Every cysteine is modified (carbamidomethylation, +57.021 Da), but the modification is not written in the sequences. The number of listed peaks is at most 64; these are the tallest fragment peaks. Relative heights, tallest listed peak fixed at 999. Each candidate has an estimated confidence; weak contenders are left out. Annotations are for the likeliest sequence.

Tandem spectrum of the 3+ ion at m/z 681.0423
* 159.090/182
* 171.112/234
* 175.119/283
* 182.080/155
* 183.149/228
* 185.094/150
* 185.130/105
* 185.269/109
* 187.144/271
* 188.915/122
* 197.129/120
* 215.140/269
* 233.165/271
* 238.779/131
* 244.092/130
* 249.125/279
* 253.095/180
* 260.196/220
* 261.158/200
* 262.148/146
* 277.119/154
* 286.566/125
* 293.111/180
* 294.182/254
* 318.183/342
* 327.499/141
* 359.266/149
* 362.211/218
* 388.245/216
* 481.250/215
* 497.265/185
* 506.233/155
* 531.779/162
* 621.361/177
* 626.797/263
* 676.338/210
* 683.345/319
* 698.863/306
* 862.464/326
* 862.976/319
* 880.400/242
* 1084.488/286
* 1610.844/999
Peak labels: 260.196 y2; 359.266 y3; 698.863 y11(2+); 1610.844 y13; 862.464 y14(2+); 171.112 b2; 318.183 b3
Possible sequences:
* GLFITIHDKDHIYEVLK - probable
PTMs: none
Elemental formula: C96H149N23O26
Matched intensity: 26%
Measured neutral mass: 2040.105 Da

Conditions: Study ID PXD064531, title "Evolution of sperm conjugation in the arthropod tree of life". Experimental condition: organism: Cuerna striata; material: spermatostyles (pooled from several males); extract: SDS-PAGE gel slice, in-gel tryptic digest; fraction: gel slice 3. Enzyme: trypsin. The peptides were measured on Orbitrap Fusion Lumos.